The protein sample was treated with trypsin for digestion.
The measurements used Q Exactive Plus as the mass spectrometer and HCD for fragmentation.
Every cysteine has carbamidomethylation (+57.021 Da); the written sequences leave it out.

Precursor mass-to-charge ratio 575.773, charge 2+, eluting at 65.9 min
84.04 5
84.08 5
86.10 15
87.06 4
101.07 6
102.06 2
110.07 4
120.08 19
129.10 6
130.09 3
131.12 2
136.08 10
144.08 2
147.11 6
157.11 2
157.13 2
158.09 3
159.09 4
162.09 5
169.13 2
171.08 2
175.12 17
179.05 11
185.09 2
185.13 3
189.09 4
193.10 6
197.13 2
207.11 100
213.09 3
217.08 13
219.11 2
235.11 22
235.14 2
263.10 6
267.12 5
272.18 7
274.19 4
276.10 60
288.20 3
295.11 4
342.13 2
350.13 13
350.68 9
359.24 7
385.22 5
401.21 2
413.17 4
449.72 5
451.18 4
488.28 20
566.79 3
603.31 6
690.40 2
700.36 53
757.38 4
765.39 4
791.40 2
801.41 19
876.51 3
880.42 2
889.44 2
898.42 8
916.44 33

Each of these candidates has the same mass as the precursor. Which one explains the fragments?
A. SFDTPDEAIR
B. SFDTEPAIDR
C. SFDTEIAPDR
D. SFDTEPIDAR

Answer: A, SFDTPDEAIR.

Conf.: 0.99
Ions assigned: 175.12 y1, 288.20 y2, 359.24 y3, 488.28 y4, 603.31 y5, 700.36 y6, 350.68 y6++, 801.41 y7, 401.21 y7++, 916.44 y8, 235.11 b2, 350.13 b3, 451.18 b4, 157.11 y1-H2O, 158.09 y1-NH3, 898.42 y8-H2O, 449.72 y8-H2O++, 207.11 a2, 157.13 int(AI-CO), 185.09 int(PD-CO), 185.13 int(AI), 189.09 int(DT-CO), 213.09 int(PD), 217.08 int(DT), 263.10 int(FD), 342.13 int(PDE), 413.17 int(PDEA), 84.04 imm. E-H2O, 86.10 imm. L/I, 102.06 imm. E, 120.08 imm. F